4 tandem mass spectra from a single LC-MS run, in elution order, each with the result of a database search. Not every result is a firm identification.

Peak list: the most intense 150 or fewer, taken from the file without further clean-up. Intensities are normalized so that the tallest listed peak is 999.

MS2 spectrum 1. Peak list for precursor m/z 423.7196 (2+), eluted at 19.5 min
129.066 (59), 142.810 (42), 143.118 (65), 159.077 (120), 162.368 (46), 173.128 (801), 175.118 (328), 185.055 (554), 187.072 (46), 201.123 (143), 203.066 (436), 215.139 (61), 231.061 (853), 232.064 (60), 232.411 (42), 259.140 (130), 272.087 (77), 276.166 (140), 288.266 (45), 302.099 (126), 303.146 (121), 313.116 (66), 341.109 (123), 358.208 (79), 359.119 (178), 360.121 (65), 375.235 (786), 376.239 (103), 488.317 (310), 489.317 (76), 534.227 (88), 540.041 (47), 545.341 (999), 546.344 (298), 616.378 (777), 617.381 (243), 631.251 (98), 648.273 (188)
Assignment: DDAGIVTR (99%)
Bond coverage: 6 of 7
Termini: one end was not made by the enzyme
Assignments: 175.118 (y(1)); 276.166 (y(2)); 375.235 (y(3)); 488.317 (y(4)); 545.341 (y(5)); 616.378 (y(6)); 231.061 (b(2)); 302.099 (b(3)); 359.119 (b(4)); 259.140 (y(2)-NH3); 358.208 (y(3)-NH3); 341.109 (b(4)-H2O); 203.066 (a(2)); 129.066 (internal AG); 159.077 (internal DA-CO); 173.128 (internal VT-CO); 187.072 (internal DA); 201.123 (internal VT); 232.064 (b(2) isotope); 360.121 (b(4) isotope); 376.239 (y(3) isotope); 489.317 (y(4) isotope); 546.344 (y(5) isotope); 617.381 (y(6) isotope)

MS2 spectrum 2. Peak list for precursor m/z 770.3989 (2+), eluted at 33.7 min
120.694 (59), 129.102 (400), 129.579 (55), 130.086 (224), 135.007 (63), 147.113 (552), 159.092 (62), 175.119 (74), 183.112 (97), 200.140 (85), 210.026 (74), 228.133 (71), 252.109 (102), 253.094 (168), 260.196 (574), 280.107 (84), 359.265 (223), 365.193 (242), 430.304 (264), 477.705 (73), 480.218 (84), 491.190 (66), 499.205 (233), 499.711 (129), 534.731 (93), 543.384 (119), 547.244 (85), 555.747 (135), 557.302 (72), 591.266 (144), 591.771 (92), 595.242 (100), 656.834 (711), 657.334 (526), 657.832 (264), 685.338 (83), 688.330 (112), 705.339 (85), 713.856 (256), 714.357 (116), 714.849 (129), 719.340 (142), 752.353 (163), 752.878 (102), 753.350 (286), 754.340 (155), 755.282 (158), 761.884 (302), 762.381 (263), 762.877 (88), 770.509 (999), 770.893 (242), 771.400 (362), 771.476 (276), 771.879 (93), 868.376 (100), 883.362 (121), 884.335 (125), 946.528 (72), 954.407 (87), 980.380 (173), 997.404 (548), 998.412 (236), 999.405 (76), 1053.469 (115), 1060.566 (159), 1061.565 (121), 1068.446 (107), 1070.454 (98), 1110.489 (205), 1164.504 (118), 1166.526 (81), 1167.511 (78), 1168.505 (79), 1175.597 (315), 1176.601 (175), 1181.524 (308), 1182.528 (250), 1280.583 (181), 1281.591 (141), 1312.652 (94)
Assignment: INHDDC[+57.0215]LEIAVLK (99%)
Bond coverage: 11 of 12
Termini: one end was not made by the enzyme
Assignments: 147.113 (y(1)); 260.196 (y(2)); 359.265 (y(3)); 430.304 (y(4)); 543.384 (y(5)); 1060.566 (y(9)); 1175.597 (y(10)); 1312.652 (y(11)); 656.834 (y(11)^2+); 713.856 (y(12)^2+); 228.133 (b(2)); 365.193 (b(3)); 480.218 (b(4)); 595.242 (b(5)); 755.282 (b(6)); 997.404 (b(8)); 499.205 (b(8)^2+); 1110.489 (b(9)); 555.747 (b(9)^2+); 1181.524 (b(10)); 591.266 (b(10)^2+); 1280.583 (b(11)); 129.102 (y(1)-H2O); 130.086 (y(1)-NH3); 705.339 (y(12)-NH3^2+); 980.380 (b(8)-NH3); 547.244 (b(9)-NH3^2+); 1164.504 (b(10)-NH3); 688.330 (b(12)-H2O^2+); 200.140 (a(2)); 761.884 (precursor-NH3^2+); 252.109 (internal NH); 253.094 (internal HD); 499.711 (b(8)^2+ isotope); 591.771 (b(10)^2+ isotope); 657.334 (y(11)^2+ isotope); 657.832 (y(11)^2+ 2nd isotope); 714.357 (y(12)^2+ isotope); 762.381 (precursor-NH3^2+ isotope); 762.877 (precursor-NH3^2+ 2nd isotope); 998.412 (b(8) isotope); 1061.565 (y(9) isotope); 1176.601 (y(10) isotope); 1182.528 (b(10) isotope); 1281.591 (b(11) isotope)

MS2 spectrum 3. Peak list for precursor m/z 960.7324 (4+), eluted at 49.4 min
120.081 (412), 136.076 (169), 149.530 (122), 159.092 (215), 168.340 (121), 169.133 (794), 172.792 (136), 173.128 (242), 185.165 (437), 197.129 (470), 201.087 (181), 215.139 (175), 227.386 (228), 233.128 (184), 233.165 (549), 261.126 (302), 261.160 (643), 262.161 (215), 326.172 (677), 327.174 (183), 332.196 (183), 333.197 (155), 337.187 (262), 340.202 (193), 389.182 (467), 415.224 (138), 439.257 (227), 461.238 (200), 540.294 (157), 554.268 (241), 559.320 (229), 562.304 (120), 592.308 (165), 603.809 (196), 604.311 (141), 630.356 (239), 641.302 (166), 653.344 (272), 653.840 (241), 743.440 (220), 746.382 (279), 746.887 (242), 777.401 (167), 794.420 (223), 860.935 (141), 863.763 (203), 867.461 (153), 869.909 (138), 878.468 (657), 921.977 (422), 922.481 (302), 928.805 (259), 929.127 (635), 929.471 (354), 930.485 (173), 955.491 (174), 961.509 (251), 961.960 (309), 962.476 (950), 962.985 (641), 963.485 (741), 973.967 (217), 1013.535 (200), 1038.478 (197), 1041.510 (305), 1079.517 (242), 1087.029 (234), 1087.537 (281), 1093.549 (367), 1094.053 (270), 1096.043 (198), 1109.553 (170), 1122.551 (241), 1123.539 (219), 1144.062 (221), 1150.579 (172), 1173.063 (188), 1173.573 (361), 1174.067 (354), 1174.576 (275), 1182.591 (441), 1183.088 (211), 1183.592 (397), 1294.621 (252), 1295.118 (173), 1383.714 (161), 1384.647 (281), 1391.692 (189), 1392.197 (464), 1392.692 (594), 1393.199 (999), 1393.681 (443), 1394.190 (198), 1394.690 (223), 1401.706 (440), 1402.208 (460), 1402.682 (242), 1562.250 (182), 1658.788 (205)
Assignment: FLAETDQGPVPVEIT[-18.0106]AVEDDHVVVDGNHMLAGQNLK (10%); alternatively FLAETDQGPVPVEITAVED[-18.0106]DHVVVDGNHMLAGQNLK (5%); alternatively FLAETDQGPVPVEITAVEDD[-18.0106]HVVVDGNHMLAGQNLK (5%); alternatively FLAETDQGPVPVE[-18.0106]ITAVEDDHVVVDGNHMLAGQNLK (5%); alternatively none of these (75%)
Assignments for the leading candidate: 559.320 (y(5)); 630.356 (y(6)); 743.440 (y(7)); 1182.591 (y(11)); 1391.692 (y(26)^2+); 1093.549 (y(31)^3+); 261.160 (b(2)); 332.196 (b(3)); 461.238 (b(4)); 1123.539 (b(21)^2+); 1173.063 (b(22)^2+); 1087.029 (y(20)-NH3^2+); 1122.551 (y(21)-NH3^2+); 233.165 (a(2)); 326.172 (internal PVE); 439.257 (internal PVEI); 120.081 (imm(F)); 262.161 (b(2) isotope); 327.174 (internal PVE isotope); 1087.537 (y(20)-NH3^2+ isotope); 1173.573 (b(22)^2+ isotope); 1174.067 (b(22)^2+ 2nd isotope); 1174.576 (b(22)^2+ 3rd isotope); 1183.592 (y(11) isotope); 1392.197 (y(26)^2+ isotope); 1392.692 (y(26)^2+ 2nd isotope); 1393.199 (y(26)^2+ 3rd isotope)

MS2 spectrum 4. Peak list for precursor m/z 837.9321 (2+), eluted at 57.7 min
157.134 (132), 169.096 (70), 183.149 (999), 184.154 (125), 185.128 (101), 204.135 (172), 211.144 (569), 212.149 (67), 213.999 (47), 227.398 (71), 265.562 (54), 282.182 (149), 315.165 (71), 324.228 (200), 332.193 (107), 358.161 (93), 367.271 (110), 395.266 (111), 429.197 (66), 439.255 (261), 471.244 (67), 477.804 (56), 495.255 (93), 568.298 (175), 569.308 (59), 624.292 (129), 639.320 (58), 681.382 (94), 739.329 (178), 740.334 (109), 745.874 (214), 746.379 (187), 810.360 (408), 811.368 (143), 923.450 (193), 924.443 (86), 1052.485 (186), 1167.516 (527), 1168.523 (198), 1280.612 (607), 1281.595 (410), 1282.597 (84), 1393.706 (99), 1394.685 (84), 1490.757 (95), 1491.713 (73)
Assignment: IAPILDEIADEYQGK (99%)
Bond coverage: 12 of 14
Termini: one end was not made by the enzyme
Assignments: 204.135 (y(2)); 332.193 (y(3)); 495.255 (y(4)); 624.292 (y(5)); 739.329 (y(6)); 810.360 (y(7)); 923.450 (y(8)); 1052.485 (y(9)); 1167.516 (y(10)); 1280.612 (y(11)); 1393.706 (y(12)); 1490.757 (y(13)); 745.874 (y(13)^2+); 185.128 (b(2)); 282.182 (b(3)); 395.266 (b(4)); 315.165 (y(3)-NH3); 157.134 (a(2)); 367.271 (a(4)); 169.096 (internal AP); 183.149 (internal PI-CO); 211.144 (internal PI); 324.228 (internal PIL); 358.161 (internal LDE); 429.197 (internal DEIA); 439.255 (internal PILD); 471.244 (internal ILDE); 568.298 (internal PILDE); 681.382 (internal PILDEI); 184.154 (internal PI-CO isotope); 212.149 (internal PI isotope); 740.334 (y(6) isotope); 746.379 (y(13)^2+ isotope); 811.368 (y(7) isotope); 1168.523 (y(10) isotope)

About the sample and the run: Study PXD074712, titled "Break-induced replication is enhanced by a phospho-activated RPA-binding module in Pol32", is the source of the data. The study covers Escherichia coli and Saccharomyces cerevisiae. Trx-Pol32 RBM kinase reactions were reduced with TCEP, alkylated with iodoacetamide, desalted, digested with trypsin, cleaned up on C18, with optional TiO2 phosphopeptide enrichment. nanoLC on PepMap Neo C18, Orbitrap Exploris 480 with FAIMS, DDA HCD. Sample details: material: recombinant Trx-Pol32 RBM (aa 248-264) fusion protein expressed in E. coli; treatment: in vitro kinase reaction with TAP-tagged Rim11. Proteolysis: trypsin. The spectra come from Orbitrap Exploris 480, and fragmentation was by HCD.